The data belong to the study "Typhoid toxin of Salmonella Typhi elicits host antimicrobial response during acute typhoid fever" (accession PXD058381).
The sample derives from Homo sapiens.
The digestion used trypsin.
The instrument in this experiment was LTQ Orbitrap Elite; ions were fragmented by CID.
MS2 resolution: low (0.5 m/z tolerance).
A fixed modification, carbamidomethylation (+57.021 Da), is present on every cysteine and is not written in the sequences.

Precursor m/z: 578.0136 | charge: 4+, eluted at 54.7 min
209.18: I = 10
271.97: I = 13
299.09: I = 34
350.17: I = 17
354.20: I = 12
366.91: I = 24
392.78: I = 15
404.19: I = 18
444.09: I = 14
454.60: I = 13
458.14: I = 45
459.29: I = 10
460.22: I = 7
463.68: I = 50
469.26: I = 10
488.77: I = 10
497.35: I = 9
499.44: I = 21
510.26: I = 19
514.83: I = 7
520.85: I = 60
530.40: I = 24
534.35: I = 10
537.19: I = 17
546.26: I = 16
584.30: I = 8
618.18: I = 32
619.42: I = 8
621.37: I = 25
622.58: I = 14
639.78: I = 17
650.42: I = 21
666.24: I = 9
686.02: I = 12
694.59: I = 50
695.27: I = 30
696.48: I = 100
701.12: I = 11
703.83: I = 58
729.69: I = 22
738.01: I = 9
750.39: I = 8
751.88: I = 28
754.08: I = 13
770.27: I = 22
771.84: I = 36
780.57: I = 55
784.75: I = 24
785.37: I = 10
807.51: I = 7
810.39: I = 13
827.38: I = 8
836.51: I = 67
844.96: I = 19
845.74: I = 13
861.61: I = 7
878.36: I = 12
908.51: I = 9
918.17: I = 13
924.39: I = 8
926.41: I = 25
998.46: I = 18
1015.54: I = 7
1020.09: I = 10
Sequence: [+27.9949]-AIHCPRPHDFENGEYWPR (confidence 0.80) or something unlisted (confidence 0.20)
Neutral mass: 2308.025 Da
Annotated peaks: 520.85 (b13+++) | 780.57 (b13++) | 694.59 (b11++) | 463.68 (b11+++) | 458.14 (y3+) | 618.18 (b15+++) | 751.88 (b12++) | 926.41 (b15++) | 621.37 (y4+) | 499.44 (b8++) | 844.96 (b14++) | 510.26 (b4+) | 350.17 (b3+) | 686.02 (b11-H2O++) | 459.29 (y3+ isotope) | 750.39 (y5+) | 807.51 (y6+)